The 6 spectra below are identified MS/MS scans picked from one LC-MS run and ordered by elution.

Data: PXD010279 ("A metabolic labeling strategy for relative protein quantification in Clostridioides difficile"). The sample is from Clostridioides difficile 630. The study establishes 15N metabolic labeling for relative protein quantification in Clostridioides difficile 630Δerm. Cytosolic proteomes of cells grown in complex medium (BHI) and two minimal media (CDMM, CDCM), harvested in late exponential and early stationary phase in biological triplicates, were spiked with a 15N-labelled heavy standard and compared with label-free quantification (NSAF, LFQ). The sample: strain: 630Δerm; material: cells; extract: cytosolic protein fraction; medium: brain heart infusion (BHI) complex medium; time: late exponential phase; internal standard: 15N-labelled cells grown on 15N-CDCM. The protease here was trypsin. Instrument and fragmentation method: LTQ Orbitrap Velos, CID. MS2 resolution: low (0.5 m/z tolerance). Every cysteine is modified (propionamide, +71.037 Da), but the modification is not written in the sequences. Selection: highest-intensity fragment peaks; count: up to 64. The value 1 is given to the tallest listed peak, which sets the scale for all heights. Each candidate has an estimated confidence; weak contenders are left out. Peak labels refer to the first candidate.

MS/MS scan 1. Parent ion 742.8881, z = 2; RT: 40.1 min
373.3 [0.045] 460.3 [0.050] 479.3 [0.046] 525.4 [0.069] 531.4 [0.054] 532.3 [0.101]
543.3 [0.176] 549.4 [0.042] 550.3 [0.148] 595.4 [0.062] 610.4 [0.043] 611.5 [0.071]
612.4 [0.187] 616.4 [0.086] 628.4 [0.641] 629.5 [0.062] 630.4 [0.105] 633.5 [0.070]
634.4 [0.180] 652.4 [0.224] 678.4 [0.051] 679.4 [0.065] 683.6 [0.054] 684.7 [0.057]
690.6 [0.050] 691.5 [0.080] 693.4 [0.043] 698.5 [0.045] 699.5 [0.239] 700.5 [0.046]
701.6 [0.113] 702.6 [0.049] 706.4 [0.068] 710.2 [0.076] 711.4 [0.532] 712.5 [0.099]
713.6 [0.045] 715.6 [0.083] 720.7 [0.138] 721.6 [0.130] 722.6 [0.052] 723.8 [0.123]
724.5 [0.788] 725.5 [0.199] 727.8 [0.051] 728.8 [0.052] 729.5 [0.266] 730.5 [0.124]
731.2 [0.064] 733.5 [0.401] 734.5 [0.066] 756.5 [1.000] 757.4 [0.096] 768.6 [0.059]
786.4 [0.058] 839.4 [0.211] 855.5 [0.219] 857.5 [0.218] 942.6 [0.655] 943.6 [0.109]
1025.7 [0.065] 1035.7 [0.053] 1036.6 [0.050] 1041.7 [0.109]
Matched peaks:
460.3 → y4
531.4 → y5
628.4 → y6
699.5 → y7
756.5 → y8
855.5 → y9
942.6 → y10
1041.7 → y11
373.3 → b4
543.3 → b6
630.4 → b7
729.5 → b8
786.4 → b9
857.5 → b10
1025.7 → b12
610.4 → y6-H2O
611.5 → y6-NH3
525.4 → b6-H2O
612.4 → b7-H2O
711.4 → b8-H2O
768.6 → b9-H2O
839.4 → b10-H2O
733.5 → p-H2O++
629.5 → y6 13C
700.5 → y7 13C
712.5 → b8-H2O 13C
730.5 → b8 13C
757.4 → y8 13C
943.6 → y10 13C
Possible peptides:
1) GLSDAVSVGAPAAQNK [0.99]
Theoretical neutral mass: 1483.7631 Da; Protein: Cell surface protein cwp5 (cwp5, Q183M2); Location: 165-180

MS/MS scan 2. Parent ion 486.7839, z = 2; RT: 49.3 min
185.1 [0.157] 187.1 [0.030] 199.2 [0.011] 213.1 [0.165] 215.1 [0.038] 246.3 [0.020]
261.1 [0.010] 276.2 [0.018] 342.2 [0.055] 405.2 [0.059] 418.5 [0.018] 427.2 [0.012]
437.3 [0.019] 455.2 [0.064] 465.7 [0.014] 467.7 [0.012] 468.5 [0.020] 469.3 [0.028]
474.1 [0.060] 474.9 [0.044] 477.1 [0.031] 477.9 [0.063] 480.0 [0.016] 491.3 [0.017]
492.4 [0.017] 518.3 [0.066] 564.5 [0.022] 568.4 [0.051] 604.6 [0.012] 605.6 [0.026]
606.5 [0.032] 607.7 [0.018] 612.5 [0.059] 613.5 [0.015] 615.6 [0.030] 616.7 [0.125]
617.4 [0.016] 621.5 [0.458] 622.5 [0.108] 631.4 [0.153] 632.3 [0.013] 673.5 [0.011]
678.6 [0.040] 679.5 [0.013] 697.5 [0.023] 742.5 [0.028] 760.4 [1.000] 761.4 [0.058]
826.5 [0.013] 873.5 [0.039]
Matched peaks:
276.2 → y2
405.2 → y3
518.3 → y4
631.4 → y5
760.4 → y6
873.5 → y7
213.1 → b2
342.2 → b3
455.2 → b4
568.4 → b5
697.5 → b6
742.5 → y6-H2O
185.1 → a2
477.9 → p-H2O++
632.3 → y5 13C
761.4 → y6 13C
Possible peptides:
1) VIELLEEK [0.99]
Theoretical neutral mass: 971.5539 Da; Protein: Arginine--tRNA ligase (argS, Q189Q7); Location: 268-275

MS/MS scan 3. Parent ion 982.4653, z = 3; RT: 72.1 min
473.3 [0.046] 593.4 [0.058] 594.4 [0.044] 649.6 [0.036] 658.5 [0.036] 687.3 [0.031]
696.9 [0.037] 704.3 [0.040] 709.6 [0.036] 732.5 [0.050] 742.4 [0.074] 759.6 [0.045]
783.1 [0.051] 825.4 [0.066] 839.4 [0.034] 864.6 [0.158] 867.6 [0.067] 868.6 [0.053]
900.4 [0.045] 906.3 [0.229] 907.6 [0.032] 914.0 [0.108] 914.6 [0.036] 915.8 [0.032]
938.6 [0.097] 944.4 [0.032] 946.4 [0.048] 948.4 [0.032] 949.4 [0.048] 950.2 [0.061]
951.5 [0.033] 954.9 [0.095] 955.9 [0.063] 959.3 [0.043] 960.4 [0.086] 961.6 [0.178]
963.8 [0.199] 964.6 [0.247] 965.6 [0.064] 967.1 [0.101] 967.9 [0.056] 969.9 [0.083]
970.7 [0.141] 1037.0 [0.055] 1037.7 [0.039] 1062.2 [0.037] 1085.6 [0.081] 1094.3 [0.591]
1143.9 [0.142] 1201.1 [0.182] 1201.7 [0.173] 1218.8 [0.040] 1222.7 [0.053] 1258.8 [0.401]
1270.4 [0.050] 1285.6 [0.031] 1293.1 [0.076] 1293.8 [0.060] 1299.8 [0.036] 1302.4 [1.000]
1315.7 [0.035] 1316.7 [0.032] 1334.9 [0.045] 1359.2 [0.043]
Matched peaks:
1085.6 → y10
1222.7 → y11
696.9 → y13++
732.5 → y14++
783.1 → y15++
864.6 → y16++
914.0 → y17++
963.8 → y18++
1143.9 → y21++
1201.1 → y22++
1258.8 → y23++
1302.4 → y24++
906.3 → y25+++
954.9 → y18-H2O++ or y18-NH3++
1094.3 → y20++ or b20++
Possible peptides:
1) DNISDDVNM(ox)VVYTAAVHPDNEELVAAK [0.99]
Theoretical neutral mass: 2944.3760 Da; Protein: UDP-N-acetylmuramate--L-alanine ligase (murC, Q181B7); Location: 55-81

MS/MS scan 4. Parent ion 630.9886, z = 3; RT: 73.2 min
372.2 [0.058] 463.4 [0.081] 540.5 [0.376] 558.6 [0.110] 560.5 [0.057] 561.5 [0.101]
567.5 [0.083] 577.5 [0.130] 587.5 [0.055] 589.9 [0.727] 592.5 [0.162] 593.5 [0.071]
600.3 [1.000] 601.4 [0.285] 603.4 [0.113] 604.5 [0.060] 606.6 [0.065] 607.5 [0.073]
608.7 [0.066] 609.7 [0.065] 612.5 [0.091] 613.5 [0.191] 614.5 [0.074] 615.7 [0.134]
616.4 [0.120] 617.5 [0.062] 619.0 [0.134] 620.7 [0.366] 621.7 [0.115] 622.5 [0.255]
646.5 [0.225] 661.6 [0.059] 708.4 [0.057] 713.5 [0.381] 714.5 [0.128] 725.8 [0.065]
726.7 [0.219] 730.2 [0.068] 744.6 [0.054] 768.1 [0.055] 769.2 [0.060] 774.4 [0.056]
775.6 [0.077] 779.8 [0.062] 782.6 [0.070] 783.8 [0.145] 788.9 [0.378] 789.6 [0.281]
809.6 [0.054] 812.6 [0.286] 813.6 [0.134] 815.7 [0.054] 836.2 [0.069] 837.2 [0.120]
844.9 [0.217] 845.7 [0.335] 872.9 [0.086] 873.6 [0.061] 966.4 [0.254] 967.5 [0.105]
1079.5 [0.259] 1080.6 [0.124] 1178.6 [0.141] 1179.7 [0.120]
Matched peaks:
600.3 → y5
713.5 → y6
812.6 → y7
463.4 → y8++
592.5 → y10++
837.2 → y14++
708.4 → b6
966.4 → b8
1079.5 → b9
540.5 → b9++
1178.6 → b10
589.9 → b10++
646.5 → b11++
872.9 → y15++ or b15++
601.4 → y5 13C
714.5 → y6 13C
813.6 → y7 13C
967.5 → b8 13C
1080.6 → b9 13C
1179.7 → b10 13C
Possible peptides:
1) M(ox)ANIFDEEIVLPENLK [0.99]
Theoretical neutral mass: 1889.9445 Da; Protein: Radical SAM-family protein (CD630_27490, Q183I6); Location: 374-389

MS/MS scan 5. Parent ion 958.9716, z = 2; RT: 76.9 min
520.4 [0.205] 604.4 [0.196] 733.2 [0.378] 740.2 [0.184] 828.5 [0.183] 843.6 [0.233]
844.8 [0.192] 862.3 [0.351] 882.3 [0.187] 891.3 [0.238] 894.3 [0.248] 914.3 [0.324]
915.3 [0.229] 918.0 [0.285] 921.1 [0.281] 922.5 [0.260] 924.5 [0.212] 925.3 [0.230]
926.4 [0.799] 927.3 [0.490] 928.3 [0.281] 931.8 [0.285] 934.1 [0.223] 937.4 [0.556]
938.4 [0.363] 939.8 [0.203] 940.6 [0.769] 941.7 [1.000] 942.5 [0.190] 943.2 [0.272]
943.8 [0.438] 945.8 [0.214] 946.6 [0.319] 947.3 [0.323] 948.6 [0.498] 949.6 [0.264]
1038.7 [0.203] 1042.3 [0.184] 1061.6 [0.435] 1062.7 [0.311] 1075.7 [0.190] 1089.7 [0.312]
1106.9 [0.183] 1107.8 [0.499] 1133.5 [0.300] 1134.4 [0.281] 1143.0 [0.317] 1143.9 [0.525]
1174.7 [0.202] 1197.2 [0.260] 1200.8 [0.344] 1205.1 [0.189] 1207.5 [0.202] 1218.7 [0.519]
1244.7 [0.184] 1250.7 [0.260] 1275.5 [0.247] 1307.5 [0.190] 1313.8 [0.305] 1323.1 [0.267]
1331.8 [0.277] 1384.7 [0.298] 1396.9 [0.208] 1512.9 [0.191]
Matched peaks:
604.4 → y5
733.2 → y6
862.3 → y7
1089.7 → y9
1218.7 → y10
1331.8 → y11
828.5 → b7
1313.8 → b11
1384.7 → b12
1512.9 → b13
924.5 → b8-H2O
1038.7 → b9-NH3
Possible peptides:
1) TIEELIENLEEAQEEK [0.99]
Theoretical neutral mass: 1915.9262 Da; Protein: Phosphohexomutase (CD630_23180, Q185J2); Location: 388-403

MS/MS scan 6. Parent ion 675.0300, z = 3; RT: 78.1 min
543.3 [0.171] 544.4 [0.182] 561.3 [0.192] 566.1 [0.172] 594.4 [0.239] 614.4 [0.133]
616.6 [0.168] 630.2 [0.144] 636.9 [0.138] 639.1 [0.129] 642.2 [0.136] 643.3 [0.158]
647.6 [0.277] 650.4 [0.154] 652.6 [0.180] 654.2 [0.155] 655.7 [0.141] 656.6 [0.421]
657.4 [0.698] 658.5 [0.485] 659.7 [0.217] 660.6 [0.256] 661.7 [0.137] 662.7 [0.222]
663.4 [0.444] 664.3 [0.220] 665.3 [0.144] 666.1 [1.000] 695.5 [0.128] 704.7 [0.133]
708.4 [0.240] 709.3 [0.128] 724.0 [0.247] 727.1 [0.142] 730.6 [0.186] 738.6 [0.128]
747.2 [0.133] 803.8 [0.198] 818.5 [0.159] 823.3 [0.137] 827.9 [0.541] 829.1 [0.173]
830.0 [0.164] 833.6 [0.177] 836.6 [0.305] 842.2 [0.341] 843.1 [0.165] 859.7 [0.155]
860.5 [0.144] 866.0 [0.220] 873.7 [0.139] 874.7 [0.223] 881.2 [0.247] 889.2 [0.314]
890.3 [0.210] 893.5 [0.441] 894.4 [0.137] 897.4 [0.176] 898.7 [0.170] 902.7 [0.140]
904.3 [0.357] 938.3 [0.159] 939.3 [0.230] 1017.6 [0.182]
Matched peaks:
561.3 → y5
708.4 → y6
836.6 → y8
893.5 → y9
1017.6 → b9
566.1 → b10++
594.4 → b11++
874.7 → b17++
709.3 → y6 13C
894.4 → y9 13C
Possible peptides:
1) IDTTNVLFILGGAFDGLEK [0.90]
Theoretical neutral mass: 2022.0674 Da; Protein: ATP-dependent Clp protease ATP-binding subunit ClpX (clpX, Q180E8); Location: 235-253